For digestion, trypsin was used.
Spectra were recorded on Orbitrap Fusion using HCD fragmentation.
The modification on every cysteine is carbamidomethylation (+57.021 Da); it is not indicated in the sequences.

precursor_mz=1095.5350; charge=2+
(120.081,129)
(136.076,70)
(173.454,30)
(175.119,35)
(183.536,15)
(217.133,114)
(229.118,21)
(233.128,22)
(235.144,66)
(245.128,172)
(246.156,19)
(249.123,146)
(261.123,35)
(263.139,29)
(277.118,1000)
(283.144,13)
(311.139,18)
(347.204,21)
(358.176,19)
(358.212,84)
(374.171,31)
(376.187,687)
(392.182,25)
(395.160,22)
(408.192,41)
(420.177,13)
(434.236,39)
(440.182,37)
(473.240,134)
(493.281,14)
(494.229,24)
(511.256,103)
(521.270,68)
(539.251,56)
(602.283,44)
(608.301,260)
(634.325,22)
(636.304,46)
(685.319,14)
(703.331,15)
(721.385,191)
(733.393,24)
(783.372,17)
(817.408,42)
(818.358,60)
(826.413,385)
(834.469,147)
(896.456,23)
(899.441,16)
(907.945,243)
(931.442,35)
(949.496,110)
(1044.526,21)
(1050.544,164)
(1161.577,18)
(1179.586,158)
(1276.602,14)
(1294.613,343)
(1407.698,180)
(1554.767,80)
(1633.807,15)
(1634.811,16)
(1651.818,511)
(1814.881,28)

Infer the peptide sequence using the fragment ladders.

The precursor sits at m/z 1095.5350 with charge 2+, so the neutral mass is 2189.055 Da.

y ions read from the C-terminal end; the starting point is water plus a proton (19.018):
y1 175.119: +156.101 = R
y2 246.156: +71.037 = A
y3 347.204: +101.048 = T
y4 434.236: +87.032 = S
y5 521.270: +87.034 = S
y6 608.301: +87.031 = S
y7 721.385: +113.084 = L/I
y8 834.469: +113.084 = L/I
y9 949.496: +115.027 = D
y10 1050.544: +101.048 = T
y11 1179.586: +129.042 = E
y12 1294.613: +115.027 = D
y13 1407.698: +113.085 = L/I
y14 1554.767: +147.069 = F
y15 1651.818: +97.051 = P
y16 1814.881: +163.063 = Y
From the final y ion to the full peptide (MH+): 375.18 = a gap, left open

b ions in order from the N-terminus, measured from a proton (1.007):
b2 277.118: +276.111 = a mass that would fit E + F
b3 376.187: +99.069 = V
b4 539.251: +163.064 = Y
b5 636.304: +97.053 = P
b6 783.372: +147.068 = F
b7 896.456: +113.084 = L/I

That gives <276.111>VYPFLDETDLLSSSTAR; these steps do not settle the rest. Read L as L or I.

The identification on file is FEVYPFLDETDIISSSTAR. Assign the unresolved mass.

- FE: calculated 276.111, observed 276.111
The whole peptide comes to 2189.053 Da, against 2189.055 measured.

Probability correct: 99%
Identified fragments:
mz,ion
175.119,y1
246.156,y2
347.204,y3
434.236,y4
521.270,y5
608.301,y6
721.385,y7
834.469,y8
949.496,y9
1050.544,y10
1179.586,y11
1294.613,y12
1407.698,y13
1554.767,y14
1651.818,y15
826.413,y15^2+
1814.881,y16
907.945,y16^2+
277.118,b2
376.187,b3
539.251,b4
636.304,b5
783.372,b6
896.456,b7
1161.577,y11-H2O
1276.602,y12-H2O
1633.807,y15-H2O
817.408,y15-H2O^2+
358.176,b3-H2O
249.123,a2
511.256,a4
217.133,internal-PF-CO
229.118,internal-EV
233.128,internal-YP-CO
235.144,internal-VY-CO
245.128,internal-PF
261.123,internal-YP
263.139,internal-VY
358.212,internal-PFL
374.171,internal-EVY-H2O
392.182,internal-EVY
408.192,internal-YPF
473.240,internal-PFLD
602.283,internal-PFLDE
703.331,internal-PFLDET
120.081,imm. F
136.076,imm. Y
1634.811,y15-H2O 13C